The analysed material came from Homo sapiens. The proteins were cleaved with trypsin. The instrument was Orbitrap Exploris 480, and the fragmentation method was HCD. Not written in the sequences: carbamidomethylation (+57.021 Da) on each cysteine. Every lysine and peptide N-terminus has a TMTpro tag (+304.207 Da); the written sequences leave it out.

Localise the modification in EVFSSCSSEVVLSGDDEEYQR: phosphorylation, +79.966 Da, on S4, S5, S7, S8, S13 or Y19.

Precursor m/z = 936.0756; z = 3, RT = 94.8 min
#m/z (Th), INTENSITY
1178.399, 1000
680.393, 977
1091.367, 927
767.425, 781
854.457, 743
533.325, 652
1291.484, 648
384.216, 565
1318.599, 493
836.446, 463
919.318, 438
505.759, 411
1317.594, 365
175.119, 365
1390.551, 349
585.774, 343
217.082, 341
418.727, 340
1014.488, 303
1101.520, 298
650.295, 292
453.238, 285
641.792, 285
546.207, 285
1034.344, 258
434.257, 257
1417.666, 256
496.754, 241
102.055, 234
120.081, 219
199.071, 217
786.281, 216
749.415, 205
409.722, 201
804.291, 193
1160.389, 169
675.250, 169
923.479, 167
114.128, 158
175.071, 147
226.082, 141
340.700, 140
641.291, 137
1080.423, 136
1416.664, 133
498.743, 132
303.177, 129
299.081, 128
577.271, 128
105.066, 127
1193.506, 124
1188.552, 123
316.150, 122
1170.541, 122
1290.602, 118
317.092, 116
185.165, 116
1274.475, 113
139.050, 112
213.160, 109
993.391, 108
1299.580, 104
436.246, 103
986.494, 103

The modified site is Y19, giving EVFSSCSSEVVLSGDDEEY(ph)QR. The modification must be on Y19, not on S13, to fit y3 at 546.207, y6 at 919.318 and y8 at 1091.367. A fit to y8 at 1091.367, y9 at 1178.399 and y10 at 1291.484 is obtained with Y19 and not with S8. y8 at 1091.367, y9 at 1178.399 and y10 at 1291.484: consistent with Y19, not with S7.

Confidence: 99%
Fragment annotation: 102.055 = immonium E | 120.081 = immonium F | 175.071 = internal SS | 175.119 = y1 | 185.165 = internal VL-CO | 199.071 = internal SE-H2O | 213.160 = internal VL | 217.082 = internal SE | 303.177 = y2 | 316.150 = internal SEV | 434.257 = b1 | 533.325 = b2 | 546.207 = y3 | 675.250 = y4 | 680.393 = b3 | 749.415 = b4-H2O | 767.425 = b4 | 786.281 = y5-H2O | 804.291 = y5 | 836.446 = b5-H2O | 854.457 = b5 | 919.318 = y6 | 986.494 = a6 | 1014.488 = b6 | 1034.344 = y7 | 1091.367 = y8 | 1101.520 = b7 | 1160.389 = y9-H2O | 1170.541 = b8-H2O | 1178.399 = y9 | 1188.552 = b8 | 1291.484 = y10 | 1299.580 = b9-H2O | 1317.594 = b9 | 1318.599 = b9 13C | 1390.551 = y11 | 1416.664 = b10